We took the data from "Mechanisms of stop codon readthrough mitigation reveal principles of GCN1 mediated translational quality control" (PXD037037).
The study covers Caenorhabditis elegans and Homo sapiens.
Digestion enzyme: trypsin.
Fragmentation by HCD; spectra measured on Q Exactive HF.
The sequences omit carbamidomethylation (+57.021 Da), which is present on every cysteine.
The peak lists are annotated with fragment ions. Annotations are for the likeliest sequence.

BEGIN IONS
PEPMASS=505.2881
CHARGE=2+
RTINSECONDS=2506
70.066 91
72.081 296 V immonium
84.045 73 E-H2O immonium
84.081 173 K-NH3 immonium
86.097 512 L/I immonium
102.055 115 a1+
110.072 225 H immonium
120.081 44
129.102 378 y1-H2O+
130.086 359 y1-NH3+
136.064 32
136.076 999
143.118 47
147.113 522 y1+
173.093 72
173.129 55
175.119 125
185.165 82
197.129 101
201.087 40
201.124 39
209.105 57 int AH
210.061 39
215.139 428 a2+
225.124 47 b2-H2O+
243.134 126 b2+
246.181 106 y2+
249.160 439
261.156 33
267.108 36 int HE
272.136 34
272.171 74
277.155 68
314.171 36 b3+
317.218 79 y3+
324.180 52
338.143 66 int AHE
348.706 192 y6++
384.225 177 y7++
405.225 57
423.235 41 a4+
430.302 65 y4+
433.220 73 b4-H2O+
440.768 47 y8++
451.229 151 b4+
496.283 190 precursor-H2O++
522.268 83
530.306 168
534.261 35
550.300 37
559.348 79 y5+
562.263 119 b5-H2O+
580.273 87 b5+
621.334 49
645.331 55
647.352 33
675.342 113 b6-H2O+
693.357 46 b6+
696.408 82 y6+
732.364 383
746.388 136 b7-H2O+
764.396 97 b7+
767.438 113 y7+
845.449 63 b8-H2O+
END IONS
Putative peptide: ELAHEIAVK
Conf.: almost certain, 99%
PTMs: none | Precursor mass error: +1.2 ppm | Explained intensity: 62% | Species: Caenorhabditis elegans | Neutral mass: 1008.562 Da